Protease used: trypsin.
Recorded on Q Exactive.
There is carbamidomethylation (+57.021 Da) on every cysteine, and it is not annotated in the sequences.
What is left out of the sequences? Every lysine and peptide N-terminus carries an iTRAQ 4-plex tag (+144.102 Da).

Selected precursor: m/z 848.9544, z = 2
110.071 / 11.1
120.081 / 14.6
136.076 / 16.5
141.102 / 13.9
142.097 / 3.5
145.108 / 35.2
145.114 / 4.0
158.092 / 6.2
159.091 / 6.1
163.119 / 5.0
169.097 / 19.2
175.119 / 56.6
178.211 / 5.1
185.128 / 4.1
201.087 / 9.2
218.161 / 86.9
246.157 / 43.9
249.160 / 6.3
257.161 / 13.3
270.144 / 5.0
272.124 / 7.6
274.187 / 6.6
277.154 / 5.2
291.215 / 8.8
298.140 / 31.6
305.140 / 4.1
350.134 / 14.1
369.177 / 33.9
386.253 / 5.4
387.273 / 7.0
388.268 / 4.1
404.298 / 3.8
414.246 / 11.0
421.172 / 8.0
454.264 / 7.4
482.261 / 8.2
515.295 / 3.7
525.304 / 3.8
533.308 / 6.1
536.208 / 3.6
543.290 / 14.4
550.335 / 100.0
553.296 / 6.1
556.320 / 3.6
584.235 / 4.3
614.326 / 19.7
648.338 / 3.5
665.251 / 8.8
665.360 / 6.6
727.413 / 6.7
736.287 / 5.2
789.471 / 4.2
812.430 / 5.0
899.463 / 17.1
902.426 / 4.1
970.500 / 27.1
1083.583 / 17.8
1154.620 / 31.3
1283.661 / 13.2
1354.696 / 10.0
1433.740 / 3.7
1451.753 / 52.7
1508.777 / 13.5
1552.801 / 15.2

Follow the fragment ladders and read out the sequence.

Taking the precursor at m/z 848.9544 with its charge of 2+, we get a neutral mass of 1695.894 Da.

y fragments, read from the C-terminus, starting with one water and one proton (19.018):
y1 175.119: +156.101 = R
y2 274.187: +99.068 = V
y3 387.273: +113.086 = L/I
y4 550.335: +163.062 = Y
y5 665.360: +115.025 = D
y6 812.430: +147.070 = F
y7 899.463: +87.033 = S
y8 970.500: +71.037 = A
y9 1083.583: +113.083 = L/I
y10 1154.620: +71.037 = A
y11 1283.661: +129.041 = E
y12 1354.696: +71.035 = A
y13 1451.753: +97.057 = P
MH+ exceeds the last y ion by 245.15, corresponding to T with the terminal +144.10

b ladder as read from the N-terminus, with a proton (1.007) as the base:
b1 246.157: +245.150 = T with the terminal +144.10
b3 414.246: +168.089 = a gap that may be A + P (this step gives no order)
b4 543.290: +129.044 = E
b5 614.326: +71.036 = A
b6 727.413: +113.087 = L/I

For the matched peptide, TPAEALASFDYIVR, the calculated mass is 1695.895 Da. The ladders do not distinguish L from I.

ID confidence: 99%
Fragment assignments: 175.119: y1+; 274.187: y2+; 387.273: y3+; 550.335: y4+; 665.360: y5+; 812.430: y6+; 899.463: y7+; 970.500: y8+; 1083.583: y9+; 1154.620: y10+; 1283.661: y11+; 1354.696: y12+; 1451.753: y13+; 246.157: b1+; 414.246: b3+; 543.290: b4+; 614.326: b5+; 727.413: b6+; 158.092: y1-NH3+; 257.161: y2-NH3+; 533.308: y4-NH3+; 648.338: y5-NH3+; 1433.740: y13-H2O+; 218.161: a1+; 386.253: a3+; 515.295: a4+; 141.102: PA-CO internal; 169.097: PA internal; 185.128: AL internal; 201.087: AE internal; 249.160: YI-CO internal; 272.124: AEA internal; 277.154: YI internal; 298.140: PAE internal; 350.134: SFD internal; 369.177: PAEA internal; 421.172: ASFD internal; 482.261: PAEAL internal; 553.296: PAEALA internal; 120.081: immonium F; 136.076: immonium Y; 145.108: whole tag